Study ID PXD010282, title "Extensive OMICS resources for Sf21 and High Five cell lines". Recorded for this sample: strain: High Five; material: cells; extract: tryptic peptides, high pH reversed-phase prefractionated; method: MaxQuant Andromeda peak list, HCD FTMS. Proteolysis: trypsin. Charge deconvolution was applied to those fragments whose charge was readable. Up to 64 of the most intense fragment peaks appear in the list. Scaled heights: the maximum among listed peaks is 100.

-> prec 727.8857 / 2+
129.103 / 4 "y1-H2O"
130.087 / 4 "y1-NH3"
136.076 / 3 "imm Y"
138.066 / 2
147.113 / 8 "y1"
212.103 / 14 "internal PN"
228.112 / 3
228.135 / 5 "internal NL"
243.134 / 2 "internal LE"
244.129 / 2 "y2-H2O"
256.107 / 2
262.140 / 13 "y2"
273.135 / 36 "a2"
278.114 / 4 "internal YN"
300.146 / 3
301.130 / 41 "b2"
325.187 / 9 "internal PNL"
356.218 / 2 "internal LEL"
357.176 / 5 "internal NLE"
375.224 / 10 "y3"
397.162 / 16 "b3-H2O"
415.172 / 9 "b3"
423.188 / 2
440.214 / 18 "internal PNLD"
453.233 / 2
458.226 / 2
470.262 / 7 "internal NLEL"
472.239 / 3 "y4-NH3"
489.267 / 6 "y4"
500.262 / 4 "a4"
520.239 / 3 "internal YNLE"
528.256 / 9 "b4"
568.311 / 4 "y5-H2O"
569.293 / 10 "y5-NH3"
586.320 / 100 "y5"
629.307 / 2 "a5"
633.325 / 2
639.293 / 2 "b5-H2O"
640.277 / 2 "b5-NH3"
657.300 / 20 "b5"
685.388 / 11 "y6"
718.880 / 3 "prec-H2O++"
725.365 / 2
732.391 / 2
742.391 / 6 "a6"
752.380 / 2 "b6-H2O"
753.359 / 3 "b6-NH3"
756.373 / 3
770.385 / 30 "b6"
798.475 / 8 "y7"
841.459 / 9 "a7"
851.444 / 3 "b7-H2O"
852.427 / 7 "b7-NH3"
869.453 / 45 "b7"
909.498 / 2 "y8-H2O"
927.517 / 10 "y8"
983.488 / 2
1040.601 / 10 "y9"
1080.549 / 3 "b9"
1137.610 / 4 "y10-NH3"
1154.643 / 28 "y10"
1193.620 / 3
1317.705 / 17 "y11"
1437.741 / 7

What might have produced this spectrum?
1) HYNLELVPNLDK | 0.99

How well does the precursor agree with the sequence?
The error is +0.2 ppm, given a calculated m/z of 727.8855.

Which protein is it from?
Aminopeptidase (LOC113501529, A0A7E5WDK4, Trichoplusia ni), residues 101 to 112.